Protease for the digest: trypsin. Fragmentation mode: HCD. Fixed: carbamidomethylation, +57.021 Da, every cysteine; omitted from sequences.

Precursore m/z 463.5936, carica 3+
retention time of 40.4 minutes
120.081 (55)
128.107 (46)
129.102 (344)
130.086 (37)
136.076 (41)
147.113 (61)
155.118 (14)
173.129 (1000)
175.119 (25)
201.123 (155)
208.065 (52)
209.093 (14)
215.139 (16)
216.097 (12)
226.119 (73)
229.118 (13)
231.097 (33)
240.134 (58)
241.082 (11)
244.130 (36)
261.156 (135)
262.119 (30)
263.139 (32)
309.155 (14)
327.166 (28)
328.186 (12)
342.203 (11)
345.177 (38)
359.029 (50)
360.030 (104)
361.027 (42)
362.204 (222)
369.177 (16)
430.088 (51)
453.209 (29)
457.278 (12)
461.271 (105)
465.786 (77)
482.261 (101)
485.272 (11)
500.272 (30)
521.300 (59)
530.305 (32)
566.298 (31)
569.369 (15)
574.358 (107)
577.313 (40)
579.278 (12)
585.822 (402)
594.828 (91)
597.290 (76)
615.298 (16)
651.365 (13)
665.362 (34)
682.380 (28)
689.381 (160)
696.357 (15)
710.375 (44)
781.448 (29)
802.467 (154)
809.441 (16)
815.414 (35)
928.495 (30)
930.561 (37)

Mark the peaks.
{"y1 +K": 147.113, "y2 +N": 261.156, "y3 +T": 362.204, "y4 +V": 461.271, "y5 +L": 574.358, "y6 +D": 689.381, "y7 +L": 802.467, "y8 +K": 930.561, "y8²⁺": 465.786, "y9²⁺ +E": 530.305, "y10²⁺ +E": 594.828, "y11²⁺ +L": 651.365, "b2 +SL": 201.123, "b7": 815.414, "b8 +L": 928.495, "y1-H2O": 129.102, "y1-NH3": 130.086, "y2-NH3": 244.130, "y3-NH3": 345.177, "y9-H2O²⁺": 521.300, "y10-H2O²⁺": 585.822, "b6-H2O": 682.380, "a2": 173.129, "TN internal": 216.097, "LD internal": 229.118, "DLV internal": 328.186, "LDL internal": 342.203, "LEEK internal": 500.272}

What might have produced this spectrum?
SLEEKLDLVTNK
Assignment confidence: very strong

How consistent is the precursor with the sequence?
Compared with the calculated m/z (463.5926), the error amounts to +2.2 ppm.

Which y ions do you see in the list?
y1, y2, y3, y4, y5, y6, y7, y8, y9, y10 and y11.